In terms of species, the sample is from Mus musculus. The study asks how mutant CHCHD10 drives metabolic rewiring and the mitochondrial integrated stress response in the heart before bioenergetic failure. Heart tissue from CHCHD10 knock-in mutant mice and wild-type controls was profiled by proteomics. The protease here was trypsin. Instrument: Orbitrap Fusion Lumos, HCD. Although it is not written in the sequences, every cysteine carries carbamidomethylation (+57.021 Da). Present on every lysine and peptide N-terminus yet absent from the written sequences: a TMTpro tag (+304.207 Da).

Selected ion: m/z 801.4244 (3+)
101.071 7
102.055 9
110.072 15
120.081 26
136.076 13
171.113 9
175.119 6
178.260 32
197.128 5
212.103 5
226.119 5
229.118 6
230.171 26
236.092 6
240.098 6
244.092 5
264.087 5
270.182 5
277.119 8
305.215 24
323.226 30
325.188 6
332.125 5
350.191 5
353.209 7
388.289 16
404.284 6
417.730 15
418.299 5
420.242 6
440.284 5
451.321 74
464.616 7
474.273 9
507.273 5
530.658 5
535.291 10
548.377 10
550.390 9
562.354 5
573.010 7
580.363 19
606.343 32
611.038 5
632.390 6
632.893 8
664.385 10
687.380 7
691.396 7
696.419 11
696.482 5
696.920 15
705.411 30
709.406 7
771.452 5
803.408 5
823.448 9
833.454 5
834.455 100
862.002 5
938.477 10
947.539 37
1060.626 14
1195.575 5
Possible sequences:
* DSVVEILFEQDNEEK	almost certain
Elemental formula: C93[13C]14H170N20[15N]4O37
Calculated monoisotopic mass: 2401.2510 Da
Bond coverage: 13 of 14
Species: Mus musculus
Marked peaks:
101.071 7 imm Q
102.055 9 imm E
110.072 15 ?
120.081 26 imm F
136.076 13 ?
171.113 9 ?
175.119 6 ?
178.260 32 ?
197.128 5 ?
212.103 5 ?
226.119 5 ?
229.118 6 int. VE
230.171 26 ?
236.092 6 ?
240.098 6 ?
244.092 5 int. QD
264.087 5 ?
270.182 5 ?
277.119 8 int. FE
305.215 24 tag ion
323.226 30 ?
325.188 6 ?
332.125 5 ?
350.191 5 ?
353.209 7 ?
388.289 16 ?
404.284 6 ?
417.730 15 ?
418.299 5 ?
420.242 6 b1
440.284 5 ?
451.321 74 y1
464.616 7 ?
474.273 9 ?
507.273 5 b2
530.658 5 ?
535.291 10 ?
548.377 10 ?
550.390 9 ?
562.354 5 y2-H2O
573.010 7 ?
580.363 19 y2
606.343 32 b3
611.038 5 ?
632.390 6 ?
632.893 8 ?
664.385 10 ?
687.380 7 ?
691.396 7 y3-H2O
696.419 11 ?
696.482 5 ?
696.920 15 ?
705.411 30 b4
709.406 7 y3
771.452 5 ?
803.408 5 ?
823.448 9 y4
833.454 5 ?
834.455 100 b5
862.002 5 ?
938.477 10 y5
947.539 37 b6
1060.626 14 b7
1195.575 5 y7